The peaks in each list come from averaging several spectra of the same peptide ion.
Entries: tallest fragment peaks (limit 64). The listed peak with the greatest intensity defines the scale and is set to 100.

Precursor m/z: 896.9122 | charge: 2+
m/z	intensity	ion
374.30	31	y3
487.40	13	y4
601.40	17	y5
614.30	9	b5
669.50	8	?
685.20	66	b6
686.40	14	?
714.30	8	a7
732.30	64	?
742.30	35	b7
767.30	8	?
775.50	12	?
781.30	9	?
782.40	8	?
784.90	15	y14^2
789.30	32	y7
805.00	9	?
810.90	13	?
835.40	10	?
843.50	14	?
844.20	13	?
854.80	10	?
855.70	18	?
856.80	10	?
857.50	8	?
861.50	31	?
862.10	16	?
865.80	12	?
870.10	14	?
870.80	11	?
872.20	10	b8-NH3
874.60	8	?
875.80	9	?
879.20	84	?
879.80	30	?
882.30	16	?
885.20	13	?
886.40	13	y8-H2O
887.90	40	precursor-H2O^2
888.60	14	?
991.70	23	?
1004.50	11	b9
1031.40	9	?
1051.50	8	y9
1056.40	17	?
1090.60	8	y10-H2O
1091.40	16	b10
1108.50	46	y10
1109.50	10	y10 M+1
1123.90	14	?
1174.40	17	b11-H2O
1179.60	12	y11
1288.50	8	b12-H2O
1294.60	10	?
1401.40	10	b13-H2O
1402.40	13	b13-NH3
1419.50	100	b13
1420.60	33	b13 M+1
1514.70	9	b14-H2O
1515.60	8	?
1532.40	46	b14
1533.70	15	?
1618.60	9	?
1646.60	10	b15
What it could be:
1. Q[-17.0265]LC[+57.0215]DNAGFDSTNILNK (prob. 99%)
Calculated mass: 1791.8098 Da | Matched intensity: 52% | From protein: Probable T-complex protein 1 subunit eta (cct7, P87153) | Residues: 453-468 | Protein's organism: Schizosaccharomyces pombe | Order not shown by the fragments: Q1-L2, C3-N5, F8-D9

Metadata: The origin of the sample is Schizosaccharomyces pombe. MS2 fragmentation method: CID. Expect fragment mass errors of up to 0.5 m/z.